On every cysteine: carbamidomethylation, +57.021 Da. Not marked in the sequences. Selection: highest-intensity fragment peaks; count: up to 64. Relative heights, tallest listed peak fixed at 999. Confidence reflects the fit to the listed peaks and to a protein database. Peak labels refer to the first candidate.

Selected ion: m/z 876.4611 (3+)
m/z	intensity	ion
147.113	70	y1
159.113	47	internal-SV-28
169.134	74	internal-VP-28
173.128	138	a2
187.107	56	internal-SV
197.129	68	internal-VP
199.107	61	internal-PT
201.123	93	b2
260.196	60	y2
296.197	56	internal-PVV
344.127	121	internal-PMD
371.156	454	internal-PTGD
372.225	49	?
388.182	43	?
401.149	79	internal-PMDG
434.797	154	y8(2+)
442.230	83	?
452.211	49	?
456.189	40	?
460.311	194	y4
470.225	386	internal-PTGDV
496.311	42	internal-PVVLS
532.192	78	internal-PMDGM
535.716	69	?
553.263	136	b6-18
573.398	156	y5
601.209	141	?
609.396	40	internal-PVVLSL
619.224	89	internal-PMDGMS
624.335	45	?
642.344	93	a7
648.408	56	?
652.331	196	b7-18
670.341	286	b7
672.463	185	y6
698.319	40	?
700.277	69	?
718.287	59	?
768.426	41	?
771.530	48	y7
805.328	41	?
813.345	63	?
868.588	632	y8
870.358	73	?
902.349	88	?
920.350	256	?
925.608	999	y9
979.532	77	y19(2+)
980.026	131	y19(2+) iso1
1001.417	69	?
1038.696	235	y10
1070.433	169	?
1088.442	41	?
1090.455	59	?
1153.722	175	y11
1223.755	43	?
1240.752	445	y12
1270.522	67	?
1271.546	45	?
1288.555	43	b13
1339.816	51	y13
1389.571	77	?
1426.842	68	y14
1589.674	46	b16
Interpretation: SLPTGDVPMDGMSVSDLGPVVLSLLK
Confidence: 0.99
Molecular formula: C115H195N27O38S2 | Calculated mass: 2626.3598 Da | Error: +0.6 ppm | Matched intensity: 77% | Cleavages seen: 15 of 25 | Source protein: NmrA-like family domain-containing protein 1 (NMRAL1, Q9HBL8) | Residues: 177-202 | Precursor neutral mass: 2626.361 Da | Residues the ladder does not order: S1-L2, P3-V7, P8-M12, S23-L24

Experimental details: Organism of origin: Homo sapiens. Method used for fragmentation: HCD.